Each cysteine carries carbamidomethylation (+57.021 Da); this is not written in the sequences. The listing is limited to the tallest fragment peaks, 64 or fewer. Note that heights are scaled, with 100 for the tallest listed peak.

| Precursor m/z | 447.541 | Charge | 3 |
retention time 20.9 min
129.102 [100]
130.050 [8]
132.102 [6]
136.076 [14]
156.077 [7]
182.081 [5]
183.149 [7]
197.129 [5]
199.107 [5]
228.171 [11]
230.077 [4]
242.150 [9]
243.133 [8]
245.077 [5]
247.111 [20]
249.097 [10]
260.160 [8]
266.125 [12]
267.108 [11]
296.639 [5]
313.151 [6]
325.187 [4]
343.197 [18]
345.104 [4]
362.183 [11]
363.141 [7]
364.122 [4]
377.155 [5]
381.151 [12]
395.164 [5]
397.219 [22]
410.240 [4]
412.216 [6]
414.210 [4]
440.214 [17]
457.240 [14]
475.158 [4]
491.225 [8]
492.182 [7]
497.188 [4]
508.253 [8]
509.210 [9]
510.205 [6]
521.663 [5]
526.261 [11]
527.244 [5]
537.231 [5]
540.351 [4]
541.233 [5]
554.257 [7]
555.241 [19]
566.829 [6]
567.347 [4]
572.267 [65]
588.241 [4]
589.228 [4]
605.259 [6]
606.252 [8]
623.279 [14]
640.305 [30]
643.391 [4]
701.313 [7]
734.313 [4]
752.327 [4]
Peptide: KVDNDENEHQL (firm, 99%)
Modified residues: none; Molecular formula: C54H85N17O23; Theoretical neutral mass: 1339.6004 Da; Bond coverage: 9 of 10; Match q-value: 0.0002; Source protein: Nucleophosmin (NPM1, P06748); Residues: 32-42; Neutral mass: 1339.601 Da
Peak identities: [(132.102, "y1"), (228.171, "b2"), (230.077, "int DN"), (242.150, "y2-H2O"), (243.133, "y2-NH3"), (245.077, "int DE"), (249.097, "int EH-H2O"), (260.160, "y2"), (266.125, "int HQ"), (267.108, "int EH"), (325.187, "b3-H2O"), (343.197, "b3"), (345.104, "int DND"), (363.141, "int NEH-H2O"), (377.155, "int EHQ-H2O"), (381.151, "int NEH"), (395.164, "int EHQ"), (397.219, "y3"), (440.214, "b4-NH3"), (457.240, "b4"), (508.253, "y4-H2O"), (509.210, "int NEHQ"), (526.261, "y4"), (541.233, "b9++"), (554.257, "b5-H2O"), (555.241, "b5-NH3"), (572.267, "b5"), (605.259, "b10++"), (623.279, "y5-NH3"), (640.305, "y5"), (701.313, "b6"), (752.327, "y6-NH3")]

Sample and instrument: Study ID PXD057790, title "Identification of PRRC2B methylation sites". Sample origin: Homo sapiens. Recorded for this sample: strain: HEK 293T; extract: chymotrypsin digest. Proteins were subjected to digestion with chymotrypsin. Which instrument and fragmentation? Q Exactive and HCD.